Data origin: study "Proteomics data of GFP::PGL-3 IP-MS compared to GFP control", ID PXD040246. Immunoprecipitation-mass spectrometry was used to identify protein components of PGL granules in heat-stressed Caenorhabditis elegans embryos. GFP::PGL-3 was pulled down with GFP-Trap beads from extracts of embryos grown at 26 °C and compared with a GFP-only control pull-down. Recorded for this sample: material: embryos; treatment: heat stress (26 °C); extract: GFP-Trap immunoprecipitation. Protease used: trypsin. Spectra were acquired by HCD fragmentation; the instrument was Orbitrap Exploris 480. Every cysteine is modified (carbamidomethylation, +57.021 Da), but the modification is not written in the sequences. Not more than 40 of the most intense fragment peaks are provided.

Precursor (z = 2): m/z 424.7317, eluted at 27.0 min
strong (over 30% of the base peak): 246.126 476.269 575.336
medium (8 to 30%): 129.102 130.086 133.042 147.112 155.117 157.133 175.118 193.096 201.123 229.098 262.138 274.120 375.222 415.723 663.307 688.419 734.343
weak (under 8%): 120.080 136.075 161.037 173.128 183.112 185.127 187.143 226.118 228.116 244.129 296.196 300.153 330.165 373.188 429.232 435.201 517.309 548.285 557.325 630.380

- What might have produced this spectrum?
  CLVTLDK - 99%

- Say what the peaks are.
  a2	246.126
y5	575.336
y4	476.269
y2	262.138
b2	274.120
a1	133.042
y1	147.112
y3	375.222
y6	688.419
y1-H2O	129.102
y1-NH3	130.086
VT internal	201.123
p-H2O++	415.723
VT-H2O internal	183.112
b3	373.188
y5-H2O	557.325
VT-CO internal	173.128
VTLD internal	429.232
y2-H2O	244.129
TLD internal	330.165

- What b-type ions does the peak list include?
  b2 and b3.

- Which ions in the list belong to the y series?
  y1, y2, y3, y4, y5 and y6.